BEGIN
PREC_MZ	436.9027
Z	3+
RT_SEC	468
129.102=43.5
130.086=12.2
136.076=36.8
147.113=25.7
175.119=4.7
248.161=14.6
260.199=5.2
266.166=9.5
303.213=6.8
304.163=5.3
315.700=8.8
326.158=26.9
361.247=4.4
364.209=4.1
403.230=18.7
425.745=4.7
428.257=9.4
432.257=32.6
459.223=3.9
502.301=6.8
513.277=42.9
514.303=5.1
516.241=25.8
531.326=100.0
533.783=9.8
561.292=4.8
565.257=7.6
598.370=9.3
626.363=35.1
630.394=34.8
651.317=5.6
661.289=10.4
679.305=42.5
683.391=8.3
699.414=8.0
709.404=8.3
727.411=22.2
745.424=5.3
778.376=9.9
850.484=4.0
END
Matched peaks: 147.113 y(1)+, 303.213 y(2)+, 432.257 y(3)+, 531.326 y(4)+, 266.166 y(4)++, 630.394 y(5)+, 315.700 y(5)++, 850.484 y(7)+, 425.745 y(7)++, 533.783 y(9)++, 459.223 b(5)+, 516.241 b(6)+, 679.305 b(7)+, 778.376 b(8)+, 129.102 y(1)-H2O+, 130.086 y(1)-NH3+, 514.303 y(4)-NH3+, 661.289 b(7)-H2O+, 136.076 immonium Y
Possible sequences:
  GGKTDGYVVERK - 99%
PTMs: none; Bond coverage: 8 of 11; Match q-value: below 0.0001; From protein: Digeranylgeranylglycerophospholipid reductase (MMP0388, Q6M083); Position in protein: 88-99; Protein's organism: Methanococcus maripaludis; Observed mass: 1307.686 Da; Residues whose order the peaks leave open: G1-K3, T4-D5

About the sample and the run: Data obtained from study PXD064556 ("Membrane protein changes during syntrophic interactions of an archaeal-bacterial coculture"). The study covers Nitratidesulfovibrio vulgaris str. Hildenborough and Methanococcus maripaludis S2. Experimental condition: treatment: monoculture; material: whole cells; medium: CCMA medium, anaerobic, 37 °C; time: stationary phase. Protease for the digest: trypsin. Fragment spectra were generated by HCD and measured on Orbitrap Exploris 480.